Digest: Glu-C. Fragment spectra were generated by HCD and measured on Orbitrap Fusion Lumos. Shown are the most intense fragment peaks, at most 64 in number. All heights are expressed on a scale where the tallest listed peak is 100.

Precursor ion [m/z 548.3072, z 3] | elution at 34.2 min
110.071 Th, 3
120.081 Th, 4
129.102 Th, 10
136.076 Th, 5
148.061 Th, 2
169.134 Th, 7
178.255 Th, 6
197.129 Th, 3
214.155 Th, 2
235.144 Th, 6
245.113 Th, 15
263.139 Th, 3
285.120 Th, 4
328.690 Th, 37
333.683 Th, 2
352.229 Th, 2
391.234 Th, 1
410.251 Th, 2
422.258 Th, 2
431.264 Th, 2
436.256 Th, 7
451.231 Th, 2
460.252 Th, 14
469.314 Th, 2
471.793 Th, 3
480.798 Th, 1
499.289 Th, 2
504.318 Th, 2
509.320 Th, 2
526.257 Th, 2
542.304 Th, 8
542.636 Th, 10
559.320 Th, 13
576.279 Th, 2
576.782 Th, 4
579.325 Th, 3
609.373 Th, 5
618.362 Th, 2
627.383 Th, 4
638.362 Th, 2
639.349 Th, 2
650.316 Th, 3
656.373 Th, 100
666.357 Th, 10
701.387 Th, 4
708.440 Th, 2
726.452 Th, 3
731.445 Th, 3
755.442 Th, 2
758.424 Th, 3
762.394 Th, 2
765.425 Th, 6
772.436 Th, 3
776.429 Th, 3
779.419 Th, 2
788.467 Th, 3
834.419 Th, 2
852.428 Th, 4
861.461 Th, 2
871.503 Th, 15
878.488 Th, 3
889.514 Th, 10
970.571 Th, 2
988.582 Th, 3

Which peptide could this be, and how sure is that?
QIFRSFVVSKFRE
ID confidence: 99%

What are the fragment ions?
148.061 y1 | 451.231 y3 | 579.325 y4 | 666.357 y5 | 333.683 y5^2 | 765.425 y6 | 701.387 y11^2 | 779.419 b6 | 878.488 b7 | 762.394 b6-NH3 | 861.461 b7-NH3 | 214.155 a2 | 542.304 p-H2O^3 | 542.636 p-NH3^3 | 120.081 imm F

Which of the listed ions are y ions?
y1, y3, y4, y5, y6 and y11.

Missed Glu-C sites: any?
Zero.

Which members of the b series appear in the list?
b6 and b7.

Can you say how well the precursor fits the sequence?
The mass error is +0.4 ppm, as the calculated m/z is 548.3070.